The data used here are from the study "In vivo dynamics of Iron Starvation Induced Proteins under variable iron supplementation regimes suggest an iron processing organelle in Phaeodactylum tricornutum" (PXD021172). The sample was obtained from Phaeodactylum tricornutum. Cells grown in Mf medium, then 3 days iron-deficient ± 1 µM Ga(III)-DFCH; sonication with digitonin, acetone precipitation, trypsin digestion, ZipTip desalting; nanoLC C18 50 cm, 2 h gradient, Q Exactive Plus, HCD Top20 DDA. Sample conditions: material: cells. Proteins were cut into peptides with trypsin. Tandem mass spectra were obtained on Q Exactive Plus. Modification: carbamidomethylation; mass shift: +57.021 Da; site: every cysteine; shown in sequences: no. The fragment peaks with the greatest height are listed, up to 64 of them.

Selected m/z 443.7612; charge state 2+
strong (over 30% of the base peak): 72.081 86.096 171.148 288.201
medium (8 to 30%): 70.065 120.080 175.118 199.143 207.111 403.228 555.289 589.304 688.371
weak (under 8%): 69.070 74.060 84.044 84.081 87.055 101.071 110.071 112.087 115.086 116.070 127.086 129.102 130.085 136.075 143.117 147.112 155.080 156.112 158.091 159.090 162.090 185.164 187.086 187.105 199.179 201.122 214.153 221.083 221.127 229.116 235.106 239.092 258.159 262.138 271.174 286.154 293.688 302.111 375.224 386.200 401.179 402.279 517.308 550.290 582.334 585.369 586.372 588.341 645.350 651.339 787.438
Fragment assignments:
immonium V	72.081
immonium L/I	86.096
immonium R-NH3	112.087
y1-NH3	158.091
immonium W	159.090
a2	171.148
y1	175.118
b2	199.143
int(DL-CO)	201.122
int(DL)	229.116
y2-NH3	271.174
y4-H2O²⁺	286.154
y2	288.201
int(WD)	302.111
y3-NH3	386.200
int(VWD)	401.179
y3	403.228
y4	589.304
y5	688.371
y6	787.438
Match: VVVWDLR [very high, 99%]
Elemental formula: C42H67N11O10
Intensity explained: 74%
Cleavages seen: 6 of 6
Protein match: Pre-mRNA-processing factor 19 (PTTT1_LOCUS17668, A0A8J9S4K9)
Position in protein: 452-458
Protein's organism: Phaeodactylum tricornutum
Neutral mass: 885.508 Da
Residues whose order the peaks leave open: none